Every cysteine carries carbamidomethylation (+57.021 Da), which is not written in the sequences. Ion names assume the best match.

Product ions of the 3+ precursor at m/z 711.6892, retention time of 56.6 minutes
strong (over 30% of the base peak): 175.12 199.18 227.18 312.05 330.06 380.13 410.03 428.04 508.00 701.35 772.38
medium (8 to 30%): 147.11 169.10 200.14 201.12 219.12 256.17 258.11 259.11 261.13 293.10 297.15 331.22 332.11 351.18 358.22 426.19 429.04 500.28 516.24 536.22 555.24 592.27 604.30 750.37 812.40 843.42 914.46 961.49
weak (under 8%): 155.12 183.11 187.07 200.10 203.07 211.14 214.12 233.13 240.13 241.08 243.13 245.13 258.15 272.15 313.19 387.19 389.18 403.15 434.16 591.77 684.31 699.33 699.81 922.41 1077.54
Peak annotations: 147.11 -> y1, 604.30 -> y5, 701.35 -> y6, 351.18 -> y6++, 772.38 -> y7, 843.42 -> y8, 914.46 -> y9, 227.18 -> b2, 358.22 -> b3, 1077.54 -> b10, 258.15 -> y2-H2O, 387.19 -> y3-H2O, 516.24 -> y4-NH3, 199.18 -> a2, 200.10 -> int(GAA), 214.12 -> int(AAA), 240.13 -> int(AAP), 258.11 -> int(AEG), 297.15 -> int(PAQ), 403.15 -> int(DSAE), 555.24 -> int(PAQEE)
Likeliest peptide: LIMIFDSAEGAAAAAPAQEEK
Estimated confidence: 0.90
Molecular formula: C93H149N23O32S
Bonds covered: 9 of 20
Measured neutral mass: 2132.046 Da

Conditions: Organism: Klebsiella pneumoniae. The protease here was trypsin. The mass spectrometer used for acquisition was TripleTOF 5600.